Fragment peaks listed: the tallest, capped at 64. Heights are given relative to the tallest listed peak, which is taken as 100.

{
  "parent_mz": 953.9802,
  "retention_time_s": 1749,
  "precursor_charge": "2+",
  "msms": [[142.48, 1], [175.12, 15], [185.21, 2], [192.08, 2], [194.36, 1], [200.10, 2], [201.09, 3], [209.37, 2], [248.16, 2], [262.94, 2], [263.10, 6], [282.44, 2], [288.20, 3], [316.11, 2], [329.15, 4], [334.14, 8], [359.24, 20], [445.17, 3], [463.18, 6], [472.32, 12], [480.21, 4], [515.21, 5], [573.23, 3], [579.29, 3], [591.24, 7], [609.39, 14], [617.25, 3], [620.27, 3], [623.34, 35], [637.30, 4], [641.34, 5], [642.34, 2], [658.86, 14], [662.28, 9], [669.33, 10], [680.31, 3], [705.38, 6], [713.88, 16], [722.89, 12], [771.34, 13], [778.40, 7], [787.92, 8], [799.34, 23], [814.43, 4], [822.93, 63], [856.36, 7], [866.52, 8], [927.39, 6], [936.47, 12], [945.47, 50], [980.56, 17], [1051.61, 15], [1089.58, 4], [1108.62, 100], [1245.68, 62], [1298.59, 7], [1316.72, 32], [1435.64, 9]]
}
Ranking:
1. FDAEQAHGANSGIHIALR: 0.99
Mods: none
Error: +0.7 ppm
Intensity explained: 85%
Bonds covered: 14 of 17
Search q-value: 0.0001
Measured neutral mass: 1905.946 Da
Stretches of unproven order: F1-D2, S11-I13
Ion assignments:
y1: 175.12
internal-QA: 200.10
internal-AE: 201.09
b2: 263.10
y2: 288.20
internal-DAE: 316.11
internal-AEQ: 329.15
b3: 334.14
y3: 359.24
b4-18: 445.17
b4: 463.18
y4: 472.32
b5-18: 573.23
b5: 591.24
y5: 609.39
y12^2: 623.34
y13^2: 658.86
b6: 662.28
y14^2: 722.89
a7: 771.34
y15-18^2: 778.40
b7: 799.34
y16^2: 822.93
b8: 856.36
y8: 866.52
b9: 927.39
prec-17^2: 945.47
y9: 980.56
y10: 1051.61
y11: 1108.62
y12: 1245.68
b13: 1298.59
y13: 1316.72
b14: 1435.64

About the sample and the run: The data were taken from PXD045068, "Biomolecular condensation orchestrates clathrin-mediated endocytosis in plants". Sample: Arabidopsis thaliana. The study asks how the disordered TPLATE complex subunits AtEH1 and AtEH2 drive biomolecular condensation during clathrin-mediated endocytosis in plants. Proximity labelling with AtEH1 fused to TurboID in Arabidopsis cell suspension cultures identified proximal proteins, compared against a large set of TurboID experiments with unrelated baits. Recorded for this sample: strain: PSB-D; material: cell suspension culture. Protease for the digest: trypsin. Instrument used: Q Exactive.